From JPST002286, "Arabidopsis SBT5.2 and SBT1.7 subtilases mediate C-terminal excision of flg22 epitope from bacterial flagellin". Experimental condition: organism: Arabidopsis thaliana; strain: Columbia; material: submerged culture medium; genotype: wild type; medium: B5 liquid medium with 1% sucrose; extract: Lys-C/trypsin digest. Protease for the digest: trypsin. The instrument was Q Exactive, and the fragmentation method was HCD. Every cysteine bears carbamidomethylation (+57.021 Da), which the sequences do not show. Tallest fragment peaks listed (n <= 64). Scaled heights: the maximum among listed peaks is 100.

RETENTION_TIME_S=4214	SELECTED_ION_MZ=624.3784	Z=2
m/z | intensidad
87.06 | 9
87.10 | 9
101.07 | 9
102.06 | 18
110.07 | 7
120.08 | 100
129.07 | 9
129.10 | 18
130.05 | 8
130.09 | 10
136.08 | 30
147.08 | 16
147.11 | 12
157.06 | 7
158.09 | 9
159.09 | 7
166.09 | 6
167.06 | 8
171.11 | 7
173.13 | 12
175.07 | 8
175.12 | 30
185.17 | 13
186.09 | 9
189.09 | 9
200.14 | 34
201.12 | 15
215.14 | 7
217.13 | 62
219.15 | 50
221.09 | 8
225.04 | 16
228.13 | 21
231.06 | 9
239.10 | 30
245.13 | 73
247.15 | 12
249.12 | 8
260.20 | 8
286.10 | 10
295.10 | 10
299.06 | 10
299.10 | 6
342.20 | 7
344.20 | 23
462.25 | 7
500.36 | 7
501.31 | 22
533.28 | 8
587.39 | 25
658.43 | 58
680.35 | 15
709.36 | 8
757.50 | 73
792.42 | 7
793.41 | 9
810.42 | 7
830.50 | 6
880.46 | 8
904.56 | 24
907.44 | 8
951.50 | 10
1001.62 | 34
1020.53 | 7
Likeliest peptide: FVPFVASVLIR, probability 0.99
Cleavages seen: 7 of 10; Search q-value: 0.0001; Protein match: Bifunctional TENA-E protein (TENA_E, Q9ASY9); Location: 54-64; Observed mass: 1246.742 Da; Order taken from the database: F1-V2, V8-I10
Peak labels: immonium F 120.08, y1-NH3 158.09, internal-VA 171.11, y1 175.12, internal-PF-CO 217.13, a2 219.15, internal-PF 245.13, b2 247.15, b3 344.20, y4 500.36, y9²⁺ 501.31, y5 587.39, y6 658.43, y7 757.50, y8 904.56, y9 1001.62